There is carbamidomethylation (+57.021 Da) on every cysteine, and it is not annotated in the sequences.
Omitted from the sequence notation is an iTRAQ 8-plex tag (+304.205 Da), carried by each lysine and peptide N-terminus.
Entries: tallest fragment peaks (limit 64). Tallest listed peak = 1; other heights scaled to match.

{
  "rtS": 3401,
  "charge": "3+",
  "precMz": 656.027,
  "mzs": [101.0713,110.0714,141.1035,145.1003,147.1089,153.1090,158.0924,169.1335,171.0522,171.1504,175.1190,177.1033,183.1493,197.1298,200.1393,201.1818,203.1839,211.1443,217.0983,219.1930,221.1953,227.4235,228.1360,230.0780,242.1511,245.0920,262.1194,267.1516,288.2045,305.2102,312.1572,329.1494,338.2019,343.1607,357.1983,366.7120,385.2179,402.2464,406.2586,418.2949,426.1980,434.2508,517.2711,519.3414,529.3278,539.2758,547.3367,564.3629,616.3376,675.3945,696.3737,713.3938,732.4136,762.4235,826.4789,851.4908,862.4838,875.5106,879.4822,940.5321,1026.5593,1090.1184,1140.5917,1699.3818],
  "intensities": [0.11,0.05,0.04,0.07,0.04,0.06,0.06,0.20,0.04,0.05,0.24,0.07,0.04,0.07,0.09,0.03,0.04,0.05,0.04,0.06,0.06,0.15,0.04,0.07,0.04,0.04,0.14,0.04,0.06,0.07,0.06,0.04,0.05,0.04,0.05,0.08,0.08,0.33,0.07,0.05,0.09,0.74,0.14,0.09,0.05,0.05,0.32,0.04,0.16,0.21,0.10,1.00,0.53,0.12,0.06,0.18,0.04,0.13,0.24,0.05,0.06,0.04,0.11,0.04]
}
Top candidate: EIQGFFNIPVDNLR
Confidence in the match: 99%
Chemical formula: C83[13C]7H140N23[15N]O25; Matched intensity: 77%; Bond coverage: 13 of 13; Order not fixed by the main ion series: none
Identified fragments: 101.07 (imm. Q); 158.09 (y1-NH3+); 169.13 (int. PV-CO); 175.12 (y1+); 183.15 (int. IP-CO); 197.13 (int. PV); 211.14 (int. IP); 230.08 (int. DN); 242.15 (int. IQ); 262.12 (int. FN); 288.20 (y2+); 305.21 (intact tag); 343.16 (int. DNL); 357.20 (y6++); 385.22 (y3-NH3+); 402.25 (y3+); 406.26 (a1+); 426.20 (int. PVDN); 434.25 (b1+); 517.27 (y4+); 519.34 (a2+); 529.33 (b2-H2O+); 547.34 (b2+); 616.34 (y5+); 675.39 (b3+); 696.37 (y6-NH3+); 713.39 (y6+); 732.41 (b4+); 826.48 (y7+); 851.49 (a5+); 879.48 (b5+); 940.53 (y8+); 1026.56 (b6+); 1140.59 (b7+)

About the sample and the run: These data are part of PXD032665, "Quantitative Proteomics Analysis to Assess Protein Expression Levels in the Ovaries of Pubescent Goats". Source species: Capra hircus. Conditions of this sample: strain: Anhui white goat; material: ovary; itraq mix: prepubertal and pubertal ovaries. The peptides result from digestion with trypsin. Instrument for these spectra: Q Exactive HF.